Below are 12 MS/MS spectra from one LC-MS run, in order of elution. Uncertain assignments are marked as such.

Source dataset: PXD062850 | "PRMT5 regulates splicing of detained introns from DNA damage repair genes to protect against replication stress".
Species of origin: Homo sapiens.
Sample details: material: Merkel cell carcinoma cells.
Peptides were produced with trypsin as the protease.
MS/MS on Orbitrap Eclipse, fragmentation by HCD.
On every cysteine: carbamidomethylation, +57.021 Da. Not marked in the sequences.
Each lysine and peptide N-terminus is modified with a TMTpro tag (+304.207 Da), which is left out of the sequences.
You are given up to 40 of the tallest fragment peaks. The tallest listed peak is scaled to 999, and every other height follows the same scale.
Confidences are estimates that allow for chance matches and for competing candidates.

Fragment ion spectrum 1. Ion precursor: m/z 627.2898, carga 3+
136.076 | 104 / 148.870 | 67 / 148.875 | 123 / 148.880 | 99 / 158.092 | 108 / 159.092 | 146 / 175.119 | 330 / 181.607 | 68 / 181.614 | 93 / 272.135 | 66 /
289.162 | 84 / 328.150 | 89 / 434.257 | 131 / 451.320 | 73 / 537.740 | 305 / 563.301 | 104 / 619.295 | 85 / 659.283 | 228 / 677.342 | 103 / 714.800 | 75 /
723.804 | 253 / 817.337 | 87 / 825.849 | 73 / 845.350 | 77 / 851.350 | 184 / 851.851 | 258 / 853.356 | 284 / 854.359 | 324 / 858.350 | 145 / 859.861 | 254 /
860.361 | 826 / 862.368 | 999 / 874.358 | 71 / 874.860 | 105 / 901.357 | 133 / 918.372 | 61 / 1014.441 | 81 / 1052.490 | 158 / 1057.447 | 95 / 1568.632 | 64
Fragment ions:
y1+ 175.119
y3+ 289.162
y6+ 619.295
y10+ 1052.490
y12++ 659.283
y13++ 723.804
b1+ 434.257
b2+ 563.301
b3+ 677.342
y1-NH3+ 158.092
y3-NH3+ 272.135
y13-H2O++ 714.800
imm Y 136.076
imm W 159.092
Putative peptide: EENEGVYNGSWGGR with a sodium ion in place of a proton (+21.982 Da); the site is not settled
Confidence: 90%

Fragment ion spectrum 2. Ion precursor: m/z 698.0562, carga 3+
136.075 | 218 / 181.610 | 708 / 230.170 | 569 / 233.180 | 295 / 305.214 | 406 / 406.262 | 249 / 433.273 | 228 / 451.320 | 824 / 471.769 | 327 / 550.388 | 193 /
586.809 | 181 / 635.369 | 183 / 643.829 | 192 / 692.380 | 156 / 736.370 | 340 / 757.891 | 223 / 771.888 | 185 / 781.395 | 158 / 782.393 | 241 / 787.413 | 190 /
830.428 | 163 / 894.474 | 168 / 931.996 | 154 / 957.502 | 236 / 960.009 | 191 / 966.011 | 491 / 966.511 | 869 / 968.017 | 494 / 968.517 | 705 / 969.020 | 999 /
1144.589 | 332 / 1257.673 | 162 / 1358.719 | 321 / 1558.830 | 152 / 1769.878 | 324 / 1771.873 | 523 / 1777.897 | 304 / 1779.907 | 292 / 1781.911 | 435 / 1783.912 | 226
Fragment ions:
y1+ 451.320
y2+ 550.388
y8+ 1144.589
y9+ 1257.673
y10+ 1358.719
y12+ 1558.830
b1+ 406.262
b3+ 635.369
precursor-NH3+++ 692.380
whole tag 305.214
Putative peptide: TQTVTISDNANAVK with a sodium ion in place of a proton (+21.982 Da); the site is not settled
Confidence: 90%

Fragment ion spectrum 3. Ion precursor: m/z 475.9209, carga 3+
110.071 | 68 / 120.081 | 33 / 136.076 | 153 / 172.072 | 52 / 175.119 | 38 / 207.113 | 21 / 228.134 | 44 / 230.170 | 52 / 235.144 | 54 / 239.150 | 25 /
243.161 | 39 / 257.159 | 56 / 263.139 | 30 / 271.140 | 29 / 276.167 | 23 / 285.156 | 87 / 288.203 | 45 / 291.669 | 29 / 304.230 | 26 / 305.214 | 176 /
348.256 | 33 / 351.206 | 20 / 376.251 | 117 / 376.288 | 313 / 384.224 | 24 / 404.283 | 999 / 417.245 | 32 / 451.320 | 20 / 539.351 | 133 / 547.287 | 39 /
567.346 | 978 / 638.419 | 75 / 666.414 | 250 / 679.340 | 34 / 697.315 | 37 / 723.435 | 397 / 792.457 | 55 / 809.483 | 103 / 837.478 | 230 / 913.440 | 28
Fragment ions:
y1+ 175.119
y2+ 288.203
y3+ 417.245
y5+ 679.340
y7+ 913.440
b1+ 376.251
b2++ 257.159
b3-H2O++ 291.669
a1+ 348.256
imm H 110.071
imm F 120.081
whole tag 305.214
Putative peptide: AHSFFDELR
Confidence: 80%

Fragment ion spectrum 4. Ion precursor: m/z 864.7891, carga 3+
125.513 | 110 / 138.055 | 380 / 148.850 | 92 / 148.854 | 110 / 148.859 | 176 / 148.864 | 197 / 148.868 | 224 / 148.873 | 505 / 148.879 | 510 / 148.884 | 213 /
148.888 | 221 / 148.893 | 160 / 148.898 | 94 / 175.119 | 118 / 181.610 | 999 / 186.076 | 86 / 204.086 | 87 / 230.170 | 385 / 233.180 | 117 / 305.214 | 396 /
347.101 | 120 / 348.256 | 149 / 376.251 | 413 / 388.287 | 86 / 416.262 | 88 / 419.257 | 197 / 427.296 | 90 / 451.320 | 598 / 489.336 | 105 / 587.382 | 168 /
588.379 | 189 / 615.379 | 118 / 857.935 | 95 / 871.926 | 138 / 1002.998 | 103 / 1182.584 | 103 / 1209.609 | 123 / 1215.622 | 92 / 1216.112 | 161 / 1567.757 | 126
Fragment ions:
y1+ 451.320
y2+ 588.379
b1+ 376.251
b2+ 489.336
b4-H2O+ 615.379
a1+ 348.256
whole tag 305.214
Putative peptide: AIGSASEGAQSSLQEVYHK + a sodium ion in place of a proton (+21.982 Da) (site open)
Confidence: 40%

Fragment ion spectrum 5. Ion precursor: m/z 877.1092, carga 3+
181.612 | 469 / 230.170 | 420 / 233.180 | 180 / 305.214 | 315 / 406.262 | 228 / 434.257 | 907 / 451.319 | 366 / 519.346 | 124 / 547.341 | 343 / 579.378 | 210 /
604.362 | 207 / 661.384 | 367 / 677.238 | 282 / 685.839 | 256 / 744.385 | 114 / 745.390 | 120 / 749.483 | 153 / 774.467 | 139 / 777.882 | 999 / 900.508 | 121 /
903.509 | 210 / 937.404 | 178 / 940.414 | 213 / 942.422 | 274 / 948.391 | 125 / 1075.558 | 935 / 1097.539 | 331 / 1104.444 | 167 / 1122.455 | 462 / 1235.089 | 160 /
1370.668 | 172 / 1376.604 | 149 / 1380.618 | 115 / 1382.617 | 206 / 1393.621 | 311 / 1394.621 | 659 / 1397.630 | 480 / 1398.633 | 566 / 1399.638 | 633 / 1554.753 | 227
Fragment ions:
y1+ 451.319
y2+ 579.378
y4+ 749.483
y5+ 900.508
y9+ 1370.668
y9++ 685.839
y11+ 1554.753
y11++ 777.882
b1+ 434.257
b2+ 547.341
b3+ 604.362
b4+ 661.384
b5+ 774.467
b6+ 903.509
b8+ 1075.558
a1+ 406.262
a2+ 519.346
whole tag 305.214
Putative peptide: ELGGLEGDPSPEEDEGIQK with a sodium ion in place of a proton (+21.982 Da); the site is not settled
Confidence: 90%

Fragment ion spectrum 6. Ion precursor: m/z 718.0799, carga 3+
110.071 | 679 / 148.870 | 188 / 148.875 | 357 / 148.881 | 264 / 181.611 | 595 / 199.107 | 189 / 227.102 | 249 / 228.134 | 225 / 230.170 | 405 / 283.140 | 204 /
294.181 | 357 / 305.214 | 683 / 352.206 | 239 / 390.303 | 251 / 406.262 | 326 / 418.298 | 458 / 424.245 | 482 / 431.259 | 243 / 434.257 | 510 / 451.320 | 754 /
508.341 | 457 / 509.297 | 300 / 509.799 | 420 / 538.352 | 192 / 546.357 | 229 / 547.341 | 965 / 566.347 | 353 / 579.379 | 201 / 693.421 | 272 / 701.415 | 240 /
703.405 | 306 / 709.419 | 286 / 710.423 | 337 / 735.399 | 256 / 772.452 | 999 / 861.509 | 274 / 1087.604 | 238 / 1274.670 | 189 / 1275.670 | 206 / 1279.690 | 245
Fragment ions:
y1+ 451.320
y2+ 508.341
y3+ 579.379
y4+ 693.421
y6+ 861.509
y6++ 431.259
y8+ 1087.604
b1+ 434.257
b2+ 547.341
b4+ 772.452
a1+ 406.262
int PAN 283.140
int PPV 294.181
whole tag 305.214
Putative peptide: ELPQPPVPEPANAGK
Confidence: 99%
Calculated mass: 2151.2185 Da | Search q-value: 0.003 | Cleavage: one end was not made by the enzyme

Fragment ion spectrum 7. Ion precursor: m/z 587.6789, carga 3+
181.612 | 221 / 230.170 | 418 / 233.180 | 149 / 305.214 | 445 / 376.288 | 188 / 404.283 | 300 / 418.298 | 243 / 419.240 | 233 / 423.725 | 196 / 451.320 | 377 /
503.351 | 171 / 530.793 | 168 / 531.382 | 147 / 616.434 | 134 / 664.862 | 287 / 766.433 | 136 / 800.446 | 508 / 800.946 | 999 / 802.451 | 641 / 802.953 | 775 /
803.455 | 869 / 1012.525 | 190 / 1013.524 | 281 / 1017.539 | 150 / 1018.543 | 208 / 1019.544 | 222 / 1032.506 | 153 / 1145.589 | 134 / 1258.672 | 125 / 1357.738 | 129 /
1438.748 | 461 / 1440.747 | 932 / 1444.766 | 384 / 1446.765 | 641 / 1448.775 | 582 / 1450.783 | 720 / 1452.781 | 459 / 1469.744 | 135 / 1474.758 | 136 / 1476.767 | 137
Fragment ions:
y1+ 451.320
y7+ 1032.506
y8+ 1145.589
y9+ 1258.672
y10+ 1357.738
b1+ 404.283
b2+ 503.351
b3+ 616.434
a1+ 376.288
whole tag 305.214
Putative peptide: VVLLGEGCVGK, carrying a sodium ion in place of a proton (+21.982 Da) at an undetermined site
Confidence: 40%

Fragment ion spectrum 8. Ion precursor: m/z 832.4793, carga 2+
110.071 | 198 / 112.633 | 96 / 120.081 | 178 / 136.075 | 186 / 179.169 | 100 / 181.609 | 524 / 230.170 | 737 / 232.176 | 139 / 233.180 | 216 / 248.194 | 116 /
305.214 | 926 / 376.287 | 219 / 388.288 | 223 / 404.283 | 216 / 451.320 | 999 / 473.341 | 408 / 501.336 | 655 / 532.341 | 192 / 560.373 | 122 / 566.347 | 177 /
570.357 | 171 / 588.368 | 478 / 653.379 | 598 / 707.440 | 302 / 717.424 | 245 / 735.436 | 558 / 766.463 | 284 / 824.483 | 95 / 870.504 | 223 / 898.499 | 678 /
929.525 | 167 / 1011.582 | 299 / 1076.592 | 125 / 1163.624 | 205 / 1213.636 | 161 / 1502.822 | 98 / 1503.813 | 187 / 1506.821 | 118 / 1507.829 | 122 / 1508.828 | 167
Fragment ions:
y1+ 451.320
y2+ 566.347
y3+ 653.379
y4+ 766.463
y5+ 929.525
y6+ 1076.592
y7+ 1163.624
b2+ 501.336
b3+ 588.368
b4+ 735.436
b5+ 898.499
b6+ 1011.582
b8+ 1213.636
b3-H2O+ 570.357
b4-H2O+ 717.424
a2+ 473.341
a3+ 560.373
a4+ 707.440
a5+ 870.504
imm F 120.081
imm Y 136.075
whole tag 305.214
Putative peptide: PVSFYISDK
Confidence: 99%
Calculated mass: 1662.9478 Da | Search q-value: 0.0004

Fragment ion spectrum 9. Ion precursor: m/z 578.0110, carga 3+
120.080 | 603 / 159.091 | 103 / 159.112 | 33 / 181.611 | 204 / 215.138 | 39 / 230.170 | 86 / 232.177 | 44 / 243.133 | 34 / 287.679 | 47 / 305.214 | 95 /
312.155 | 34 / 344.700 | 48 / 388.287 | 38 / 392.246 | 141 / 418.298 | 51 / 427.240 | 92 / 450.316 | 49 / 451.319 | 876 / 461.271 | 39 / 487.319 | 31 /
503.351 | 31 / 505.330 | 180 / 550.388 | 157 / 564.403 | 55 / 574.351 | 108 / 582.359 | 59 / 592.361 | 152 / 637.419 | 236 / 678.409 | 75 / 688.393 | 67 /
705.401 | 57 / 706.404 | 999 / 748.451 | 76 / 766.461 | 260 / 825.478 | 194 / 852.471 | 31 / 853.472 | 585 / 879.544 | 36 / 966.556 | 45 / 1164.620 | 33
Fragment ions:
y1+ 451.319
y2+ 550.388
y3+ 637.419
y4+ 766.461
y5+ 879.544
b1+ 392.246
b2+ 505.330
b3+ 592.361
b4+ 706.404
b5+ 853.472
b6+ 966.556
y4-H2O+ 748.451
b2-H2O+ 487.319
b3-H2O+ 574.351
b4-H2O+ 688.393
b8-H2O+ 1164.620
a4+ 678.409
a5+ 825.478
int IE-CO 215.138
int IE 243.133
imm F 120.080
whole tag 305.214
Putative peptide: SLSNFIESVK
Confidence: 99%
Calculated mass: 1731.0064 Da | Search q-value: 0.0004 | Cleavage: one end was not made by the enzyme

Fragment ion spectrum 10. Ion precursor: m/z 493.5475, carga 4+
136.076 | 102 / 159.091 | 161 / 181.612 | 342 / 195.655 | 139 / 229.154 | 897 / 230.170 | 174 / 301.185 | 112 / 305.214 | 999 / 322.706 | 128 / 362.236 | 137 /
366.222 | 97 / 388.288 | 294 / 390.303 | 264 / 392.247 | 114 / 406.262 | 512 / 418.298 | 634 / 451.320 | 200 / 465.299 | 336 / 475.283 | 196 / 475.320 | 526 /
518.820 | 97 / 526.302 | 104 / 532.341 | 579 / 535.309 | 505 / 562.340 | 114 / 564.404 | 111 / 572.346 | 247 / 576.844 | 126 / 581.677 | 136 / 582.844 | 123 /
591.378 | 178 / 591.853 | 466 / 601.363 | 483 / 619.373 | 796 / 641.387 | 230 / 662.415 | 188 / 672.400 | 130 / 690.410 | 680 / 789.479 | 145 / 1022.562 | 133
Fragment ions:
y2+ 229.154
y7++ 535.309
y8++ 591.853
y9++ 641.387
b1+ 418.298
b2+ 475.320
b3+ 532.341
b4+ 619.373
b5+ 690.410
b6+ 789.479
y7-H2O++ 526.302
y8-H2O++ 582.844
b4-H2O+ 601.363
b5-H2O+ 672.400
a1+ 390.303
a4+ 591.378
a5+ 662.415
whole tag 305.214
Putative peptide: LGGSAVISLEGKPL with a sodium ion in place of a proton (+21.982 Da); the site is not settled
Confidence: 90%

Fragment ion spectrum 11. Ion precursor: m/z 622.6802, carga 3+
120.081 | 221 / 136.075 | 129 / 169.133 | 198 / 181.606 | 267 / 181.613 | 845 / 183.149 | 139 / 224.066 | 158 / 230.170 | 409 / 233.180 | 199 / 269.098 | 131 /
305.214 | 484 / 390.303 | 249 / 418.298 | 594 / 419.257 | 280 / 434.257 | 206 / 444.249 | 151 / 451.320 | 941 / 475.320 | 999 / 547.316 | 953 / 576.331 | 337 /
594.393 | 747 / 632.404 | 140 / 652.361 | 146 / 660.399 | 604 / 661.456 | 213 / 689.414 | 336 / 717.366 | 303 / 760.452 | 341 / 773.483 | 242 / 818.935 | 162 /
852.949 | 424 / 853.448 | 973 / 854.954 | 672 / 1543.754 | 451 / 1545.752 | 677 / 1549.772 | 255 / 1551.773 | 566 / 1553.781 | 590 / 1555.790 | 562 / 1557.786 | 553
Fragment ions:
y1+ 451.320
y4++ 444.249
b1+ 434.257
b3+ 652.361
imm F 120.081
whole tag 305.214
Putative peptide: EAFVVEEWVK plus a sodium ion in place of a proton (+21.982 Da), site not determined
Confidence: 30%

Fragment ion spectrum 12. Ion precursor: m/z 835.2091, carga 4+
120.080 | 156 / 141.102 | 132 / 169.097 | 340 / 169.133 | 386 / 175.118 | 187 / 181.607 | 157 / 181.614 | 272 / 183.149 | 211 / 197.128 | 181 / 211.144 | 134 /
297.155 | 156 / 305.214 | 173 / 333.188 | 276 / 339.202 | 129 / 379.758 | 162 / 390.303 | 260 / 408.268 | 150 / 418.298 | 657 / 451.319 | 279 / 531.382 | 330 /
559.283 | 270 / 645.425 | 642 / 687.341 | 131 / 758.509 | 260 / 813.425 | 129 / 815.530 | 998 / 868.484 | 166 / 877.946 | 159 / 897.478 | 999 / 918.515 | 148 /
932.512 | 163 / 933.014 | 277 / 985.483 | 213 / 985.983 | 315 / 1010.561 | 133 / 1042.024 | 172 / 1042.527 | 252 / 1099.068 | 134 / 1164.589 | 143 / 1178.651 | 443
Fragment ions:
y1+ 175.118
y3+ 333.188
y5+ 559.283
y6+ 687.341
y8+ 897.478
y9+ 1010.561
y11+ 1178.651
y18++ 985.483
y19++ 1042.024
b1+ 418.298
b2+ 531.382
b3+ 645.425
b4+ 758.509
b5+ 815.530
a1+ 390.303
int PA-CO 141.102
int PA 169.097
int PV-CO 169.133
int LP-CO 183.149
int PV 197.128
int LP 211.144
int QPA 297.155
int PIQ 339.202
whole tag 305.214
y18++ 13C 985.983
y19++ 13C 1042.527
Putative peptide: IINLGPVMLISEEQPAQPALPIQPEGTR with a sodium ion in place of a proton (+21.982 Da) (unlocalised)
Confidence: 90%